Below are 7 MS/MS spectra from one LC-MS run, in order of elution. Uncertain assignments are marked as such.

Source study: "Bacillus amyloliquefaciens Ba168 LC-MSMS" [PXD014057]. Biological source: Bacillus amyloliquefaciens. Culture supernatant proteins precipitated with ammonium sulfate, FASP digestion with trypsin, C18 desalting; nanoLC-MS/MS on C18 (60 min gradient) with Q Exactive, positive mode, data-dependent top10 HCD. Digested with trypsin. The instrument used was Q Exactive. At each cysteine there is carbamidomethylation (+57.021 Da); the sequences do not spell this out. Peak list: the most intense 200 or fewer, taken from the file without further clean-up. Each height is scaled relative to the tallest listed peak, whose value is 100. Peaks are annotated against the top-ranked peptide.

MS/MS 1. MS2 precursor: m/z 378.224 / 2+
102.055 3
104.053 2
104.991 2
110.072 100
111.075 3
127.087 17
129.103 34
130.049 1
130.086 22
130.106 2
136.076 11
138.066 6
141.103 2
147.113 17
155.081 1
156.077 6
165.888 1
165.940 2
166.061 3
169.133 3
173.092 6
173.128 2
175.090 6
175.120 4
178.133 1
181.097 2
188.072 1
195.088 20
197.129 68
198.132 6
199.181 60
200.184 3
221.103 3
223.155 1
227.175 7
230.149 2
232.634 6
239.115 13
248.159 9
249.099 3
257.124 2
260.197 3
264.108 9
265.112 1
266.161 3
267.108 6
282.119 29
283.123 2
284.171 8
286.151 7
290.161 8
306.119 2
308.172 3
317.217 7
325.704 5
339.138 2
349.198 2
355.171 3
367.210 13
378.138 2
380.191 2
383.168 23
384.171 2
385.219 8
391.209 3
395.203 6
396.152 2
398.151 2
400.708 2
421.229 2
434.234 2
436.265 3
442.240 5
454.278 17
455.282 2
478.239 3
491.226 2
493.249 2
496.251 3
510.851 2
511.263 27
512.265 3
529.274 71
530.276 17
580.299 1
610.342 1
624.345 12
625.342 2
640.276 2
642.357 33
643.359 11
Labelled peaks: 147.11 is y1 +K; 248.16 is y2 +T; 385.22 is y3 +H; 442.24 is y4 +G; 529.27 is y5 +S; 642.36 is y6 +I; 227.18 is b2 +II; 129.10 is y1-18; 130.09 is y1-17; 230.15 is y2-18; 367.21 is y3-18; 511.26 is y5-18; 624.35 is y6-18; 199.18 is a2; 195.09 is internal GH; 221.10 is internal HT-18; 239.12 is internal HT; 264.11 is internal SGH-18; 282.12 is internal SGH; 383.17 is internal SGHT; 395.20 is internal ISGH; 110.07 is imm(H); 111.08 is imm(H) isotope; 130.11 is y1-18 isotope; 200.18 is a2 isotope; 265.11 is internal SGH-18 isotope; 283.12 is internal SGH isotope; 384.17 is internal SGHT isotope; 512.27 is y5-18 isotope; 530.28 is y5 isotope; 625.34 is y6-18 isotope; 643.36 is y6 isotope
Candidate: IISGHTK
Posterior probability: 0.95

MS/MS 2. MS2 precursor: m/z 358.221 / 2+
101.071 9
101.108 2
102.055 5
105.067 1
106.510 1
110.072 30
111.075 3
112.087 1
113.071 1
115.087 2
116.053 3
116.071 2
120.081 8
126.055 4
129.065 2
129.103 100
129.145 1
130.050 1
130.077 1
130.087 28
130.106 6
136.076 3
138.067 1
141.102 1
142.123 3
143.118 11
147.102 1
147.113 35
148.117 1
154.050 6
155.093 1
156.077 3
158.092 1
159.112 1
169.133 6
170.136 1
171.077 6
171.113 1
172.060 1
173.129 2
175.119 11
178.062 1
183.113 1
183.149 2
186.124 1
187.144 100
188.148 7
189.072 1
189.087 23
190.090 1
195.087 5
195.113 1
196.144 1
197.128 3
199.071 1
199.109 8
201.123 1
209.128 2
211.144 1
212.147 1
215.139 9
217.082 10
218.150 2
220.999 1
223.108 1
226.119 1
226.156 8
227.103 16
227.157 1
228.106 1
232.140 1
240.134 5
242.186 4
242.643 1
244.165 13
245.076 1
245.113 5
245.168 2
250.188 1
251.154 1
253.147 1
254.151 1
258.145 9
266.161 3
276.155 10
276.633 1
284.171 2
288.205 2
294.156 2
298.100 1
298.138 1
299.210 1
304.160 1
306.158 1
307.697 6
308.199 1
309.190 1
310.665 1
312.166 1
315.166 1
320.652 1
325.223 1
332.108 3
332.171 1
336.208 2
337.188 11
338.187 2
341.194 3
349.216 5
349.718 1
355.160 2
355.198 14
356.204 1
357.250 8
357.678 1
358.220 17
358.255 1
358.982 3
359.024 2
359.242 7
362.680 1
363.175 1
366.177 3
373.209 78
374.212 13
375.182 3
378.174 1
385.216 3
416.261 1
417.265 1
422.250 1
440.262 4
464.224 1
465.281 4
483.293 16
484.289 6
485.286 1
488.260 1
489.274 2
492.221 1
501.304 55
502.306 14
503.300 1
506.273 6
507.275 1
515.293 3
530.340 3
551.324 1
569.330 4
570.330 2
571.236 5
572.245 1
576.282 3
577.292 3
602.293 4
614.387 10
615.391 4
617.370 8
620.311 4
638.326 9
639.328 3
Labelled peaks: no assignments
Candidate: none found

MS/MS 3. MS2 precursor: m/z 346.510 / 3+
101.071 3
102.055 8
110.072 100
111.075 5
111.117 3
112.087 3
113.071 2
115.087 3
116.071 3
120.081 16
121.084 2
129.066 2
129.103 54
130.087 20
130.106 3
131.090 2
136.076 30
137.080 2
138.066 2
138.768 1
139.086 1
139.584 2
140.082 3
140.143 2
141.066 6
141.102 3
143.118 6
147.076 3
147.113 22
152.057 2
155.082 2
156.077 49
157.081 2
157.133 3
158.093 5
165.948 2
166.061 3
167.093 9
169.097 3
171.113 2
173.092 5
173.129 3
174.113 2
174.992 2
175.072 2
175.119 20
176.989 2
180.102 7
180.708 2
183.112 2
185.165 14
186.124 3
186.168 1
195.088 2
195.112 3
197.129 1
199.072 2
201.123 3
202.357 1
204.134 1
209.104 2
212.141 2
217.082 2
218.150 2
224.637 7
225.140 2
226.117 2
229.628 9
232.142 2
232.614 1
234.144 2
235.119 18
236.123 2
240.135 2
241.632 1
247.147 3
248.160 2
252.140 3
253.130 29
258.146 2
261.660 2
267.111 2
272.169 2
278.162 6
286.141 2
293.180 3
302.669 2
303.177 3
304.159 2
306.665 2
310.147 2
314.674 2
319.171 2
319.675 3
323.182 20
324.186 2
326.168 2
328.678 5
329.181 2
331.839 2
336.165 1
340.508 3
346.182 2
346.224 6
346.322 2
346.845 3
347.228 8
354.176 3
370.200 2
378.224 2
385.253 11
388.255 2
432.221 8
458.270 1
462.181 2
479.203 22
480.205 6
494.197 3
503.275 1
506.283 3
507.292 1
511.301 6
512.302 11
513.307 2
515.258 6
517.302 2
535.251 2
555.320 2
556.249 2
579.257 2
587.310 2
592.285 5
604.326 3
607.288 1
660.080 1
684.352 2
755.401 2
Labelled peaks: no assignments
Candidate: unassigned

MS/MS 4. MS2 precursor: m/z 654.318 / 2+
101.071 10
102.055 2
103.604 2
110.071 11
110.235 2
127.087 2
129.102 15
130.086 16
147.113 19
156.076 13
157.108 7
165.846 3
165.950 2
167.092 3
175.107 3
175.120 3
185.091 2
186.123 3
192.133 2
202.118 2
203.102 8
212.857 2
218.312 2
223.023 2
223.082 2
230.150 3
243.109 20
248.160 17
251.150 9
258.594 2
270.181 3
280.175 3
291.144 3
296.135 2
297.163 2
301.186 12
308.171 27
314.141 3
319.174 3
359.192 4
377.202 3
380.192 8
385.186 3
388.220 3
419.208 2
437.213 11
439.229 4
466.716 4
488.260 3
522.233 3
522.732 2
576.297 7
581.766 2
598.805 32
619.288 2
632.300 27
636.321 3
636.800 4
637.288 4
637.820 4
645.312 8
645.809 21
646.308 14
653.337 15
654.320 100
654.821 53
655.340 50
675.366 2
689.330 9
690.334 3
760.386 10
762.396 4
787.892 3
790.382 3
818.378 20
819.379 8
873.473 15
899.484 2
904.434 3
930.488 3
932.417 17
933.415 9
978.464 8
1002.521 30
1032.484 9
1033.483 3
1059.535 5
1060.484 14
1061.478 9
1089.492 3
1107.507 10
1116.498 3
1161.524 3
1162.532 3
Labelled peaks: 147.11 is y1 +K; 248.16 is y2 +T; 488.26 is b4; 689.33 is b6 +SN; 818.38 is b7 +E; 932.42 is b8 +N; 466.72 is b8^2; 1060.48 is b9 +Q; 1161.52 is b10 +T; 129.10 is y1-18; 130.09 is y1-17; 230.15 is y2-18; 359.19 is y3-17; 522.23 is b9-17^2; 790.38 is a7; 1032.48 is a9; 645.31 is precursor-18^2; 645.81 is precursor-17^2; 654.32 is precursor^2; 101.07 is imm(Q); 102.06 is imm(E); 522.73 is b9-17^2 isotope; 646.31 is precursor-17^2 isotope; 654.82 is precursor^2 isotope; 690.33 is b6 isotope; 819.38 is b7 isotope; 933.42 is b8 isotope; 1033.48 is a9 isotope; 1061.48 is b9 isotope; 1162.53 is b10 isotope
Candidate: RPSFSNENQTK
Posterior probability: 0.80

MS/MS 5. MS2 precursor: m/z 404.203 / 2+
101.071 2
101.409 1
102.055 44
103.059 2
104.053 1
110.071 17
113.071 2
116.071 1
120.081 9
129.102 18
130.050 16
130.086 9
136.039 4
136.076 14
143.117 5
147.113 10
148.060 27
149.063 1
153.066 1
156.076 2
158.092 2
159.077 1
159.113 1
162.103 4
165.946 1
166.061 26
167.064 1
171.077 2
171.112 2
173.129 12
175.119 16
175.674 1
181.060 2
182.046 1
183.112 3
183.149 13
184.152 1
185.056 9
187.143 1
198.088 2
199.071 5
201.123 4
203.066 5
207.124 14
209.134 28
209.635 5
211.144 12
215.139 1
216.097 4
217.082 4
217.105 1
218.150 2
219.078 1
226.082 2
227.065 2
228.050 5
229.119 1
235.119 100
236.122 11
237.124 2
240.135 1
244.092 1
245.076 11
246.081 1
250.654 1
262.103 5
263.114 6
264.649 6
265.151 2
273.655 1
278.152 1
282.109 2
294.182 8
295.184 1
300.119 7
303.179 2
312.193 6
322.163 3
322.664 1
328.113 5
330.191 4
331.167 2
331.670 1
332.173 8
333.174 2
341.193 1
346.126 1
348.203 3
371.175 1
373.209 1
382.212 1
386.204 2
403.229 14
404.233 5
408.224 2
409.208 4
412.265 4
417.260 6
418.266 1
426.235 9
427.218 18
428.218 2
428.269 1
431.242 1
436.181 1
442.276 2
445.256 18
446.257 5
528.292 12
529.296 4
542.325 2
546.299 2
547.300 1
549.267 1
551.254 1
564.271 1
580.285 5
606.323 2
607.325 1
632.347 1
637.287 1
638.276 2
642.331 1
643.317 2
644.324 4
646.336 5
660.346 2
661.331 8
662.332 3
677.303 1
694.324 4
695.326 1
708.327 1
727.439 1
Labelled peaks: no assignments
Candidate: unassigned

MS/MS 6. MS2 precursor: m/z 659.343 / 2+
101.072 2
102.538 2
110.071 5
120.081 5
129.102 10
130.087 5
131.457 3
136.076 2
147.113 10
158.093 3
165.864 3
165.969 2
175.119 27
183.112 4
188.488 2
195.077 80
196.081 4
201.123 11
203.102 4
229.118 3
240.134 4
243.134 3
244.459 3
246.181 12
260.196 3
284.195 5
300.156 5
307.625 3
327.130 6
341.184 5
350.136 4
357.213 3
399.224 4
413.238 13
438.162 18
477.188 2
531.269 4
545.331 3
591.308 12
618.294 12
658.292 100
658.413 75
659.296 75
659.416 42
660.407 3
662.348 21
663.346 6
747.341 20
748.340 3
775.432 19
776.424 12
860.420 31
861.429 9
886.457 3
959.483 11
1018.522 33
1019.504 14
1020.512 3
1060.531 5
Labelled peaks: 175.12 is y1 +R; 531.27 is y6; 618.29 is y7 +S; 747.34 is y8 +E; 860.42 is y9 +L; 959.48 is y10 +V; 1060.53 is y11 +T; 158.09 is y1-17; 240.13 is b3-18; 341.18 is b4-18; 748.34 is y8 isotope; 861.43 is y9 isotope
Candidate: GTVTVLESGNGGAR
Posterior probability: 0.98

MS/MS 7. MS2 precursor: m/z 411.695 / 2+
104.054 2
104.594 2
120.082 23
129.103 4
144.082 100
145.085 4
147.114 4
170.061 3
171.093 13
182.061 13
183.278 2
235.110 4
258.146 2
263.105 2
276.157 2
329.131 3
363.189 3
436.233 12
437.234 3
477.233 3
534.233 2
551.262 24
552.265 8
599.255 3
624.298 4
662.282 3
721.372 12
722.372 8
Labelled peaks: no assignments
Candidate: no reliable match